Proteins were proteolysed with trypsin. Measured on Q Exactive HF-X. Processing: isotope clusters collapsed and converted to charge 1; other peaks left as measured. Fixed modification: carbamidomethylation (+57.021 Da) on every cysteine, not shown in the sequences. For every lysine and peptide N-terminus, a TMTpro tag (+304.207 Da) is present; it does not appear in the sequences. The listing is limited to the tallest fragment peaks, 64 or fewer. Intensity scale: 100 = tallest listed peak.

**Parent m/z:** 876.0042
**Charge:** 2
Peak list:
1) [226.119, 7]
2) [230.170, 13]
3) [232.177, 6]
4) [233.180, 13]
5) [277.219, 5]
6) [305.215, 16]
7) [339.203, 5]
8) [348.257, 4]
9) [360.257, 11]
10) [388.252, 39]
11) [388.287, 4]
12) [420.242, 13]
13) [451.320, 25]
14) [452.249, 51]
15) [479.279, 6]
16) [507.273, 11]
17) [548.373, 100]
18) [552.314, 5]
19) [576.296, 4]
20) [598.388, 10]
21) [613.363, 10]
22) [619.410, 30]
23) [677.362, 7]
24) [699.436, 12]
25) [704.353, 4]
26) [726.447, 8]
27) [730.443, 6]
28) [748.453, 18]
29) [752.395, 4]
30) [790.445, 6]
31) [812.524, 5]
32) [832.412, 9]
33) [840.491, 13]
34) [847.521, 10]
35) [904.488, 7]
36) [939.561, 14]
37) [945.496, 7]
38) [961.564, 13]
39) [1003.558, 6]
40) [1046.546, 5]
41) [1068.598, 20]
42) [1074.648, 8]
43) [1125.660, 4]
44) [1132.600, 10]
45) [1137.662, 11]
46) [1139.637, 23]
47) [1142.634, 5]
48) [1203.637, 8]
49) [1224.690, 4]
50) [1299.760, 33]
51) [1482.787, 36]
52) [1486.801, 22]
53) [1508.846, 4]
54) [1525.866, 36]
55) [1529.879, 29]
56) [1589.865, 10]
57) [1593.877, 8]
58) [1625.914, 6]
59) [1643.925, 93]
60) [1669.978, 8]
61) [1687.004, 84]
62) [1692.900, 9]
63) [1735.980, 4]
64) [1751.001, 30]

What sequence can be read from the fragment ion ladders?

From precursor m/z 876.0042 and charge 2+, the neutral mass comes to 1749.994 Da.

y ions read from the C-terminal end; the starting point is water plus a proton (19.018):
y1 451.320: +432.302 = K(+304.21)
y2 548.373: +97.053 = P
y3 619.410: +71.037 = A
y4 748.453: +129.043 = E
y5 847.521: +99.068 = V
y6 961.564: +114.043 = N
y7 1074.648: +113.084 = L/I
y9 1299.760: +225.112 = perhaps P + Q (order unknown)
What is left from the last y ion to MH+: 451.24 = M(+15.99) with the terminal +304.21

b series from the N-terminal end, starting value H+ (1.007):
b1 452.249: +451.242 = M(+15.99) with the terminal +304.21
b3 677.362: +225.113 = perhaps P + Q (order unknown)
b4 790.445: +113.083 = L/I
b5 904.488: +114.043 = N
b6 1003.558: +99.070 = V
b7 1132.600: +129.042 = E
b8 1203.637: +71.037 = A
Remaining mass between the last b ion and MH+ - H2O: 529.35 = perhaps K(+304.21) + P (order unknown)

That gives M[Oxidation][225.113 Da]LNVEAPK; these steps do not settle the rest. Leu and Ile weigh the same, so both are written L.

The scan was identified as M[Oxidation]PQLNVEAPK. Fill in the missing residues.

225.113 = PQ (calculated 225.111)
Calculated mass 1749.994 Da; observed 1749.994 Da.

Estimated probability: 0.99
Annotation:
| m/z | ion |
|---|---|
| 305.215 | tag ion |
| 339.203 | internal-PQL |
| 451.320 | y1+ |
| 452.249 | b1+ |
| 548.373 | y2+ |
| 552.314 | internal-PQLNV |
| 613.363 | b3-CH4SO+ |
| 619.410 | y3+ |
| 677.362 | b3+ |
| 726.447 | b4-CH4SO+ |
| 730.443 | y4-H2O+ |
| 748.453 | y4+ |
| 790.445 | b4+ |
| 840.491 | b5-CH4SO+ |
| 847.521 | y5+ |
| 904.488 | b5+ |
| 939.561 | b6-CH4SO+ |
| 961.564 | y6+ |
| 1003.558 | b6+ |
| 1068.598 | b7-CH4SO+ |
| 1074.648 | y7+ |
| 1132.600 | b7+ |
| 1139.637 | b8-CH4SO+ |
| 1203.637 | b8+ |
| 1299.760 | y9+ |
| 1751.001 | precursor+ |